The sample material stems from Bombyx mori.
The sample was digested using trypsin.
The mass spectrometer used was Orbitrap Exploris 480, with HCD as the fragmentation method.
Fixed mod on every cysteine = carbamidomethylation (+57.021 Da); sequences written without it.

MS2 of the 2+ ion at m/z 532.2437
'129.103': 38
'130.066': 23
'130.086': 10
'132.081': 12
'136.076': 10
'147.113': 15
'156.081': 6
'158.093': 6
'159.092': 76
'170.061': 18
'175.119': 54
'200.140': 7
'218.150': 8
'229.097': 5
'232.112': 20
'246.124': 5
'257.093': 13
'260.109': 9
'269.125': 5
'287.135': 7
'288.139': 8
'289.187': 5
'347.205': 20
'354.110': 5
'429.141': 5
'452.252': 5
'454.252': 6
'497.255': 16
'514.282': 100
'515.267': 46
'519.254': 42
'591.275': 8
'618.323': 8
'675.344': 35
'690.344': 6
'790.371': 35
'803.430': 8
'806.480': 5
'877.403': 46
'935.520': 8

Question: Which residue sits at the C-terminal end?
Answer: The residue is arginine (R).

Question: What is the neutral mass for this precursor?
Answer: It is 1062.473 Da, since (m/z − 1.00728) × 2 gives that value.

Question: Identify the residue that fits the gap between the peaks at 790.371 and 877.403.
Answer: A gap of 87.032 fits serine (S), residue mass 87.032.

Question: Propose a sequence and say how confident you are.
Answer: {"WSDGVGDTAR": "99%"}

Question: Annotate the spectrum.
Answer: y1+ +R = 175.119 | y3+ +TA = 347.205 | y5+ +GD = 519.254 | y6+ +V = 618.323 | y7+ +G = 675.344 | y8+ +D = 790.371 | y9+ +S = 877.403 | y1-NH3+ = 158.093 | a2+ = 246.124 | imm W = 159.092

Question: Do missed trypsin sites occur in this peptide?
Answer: Count: 0.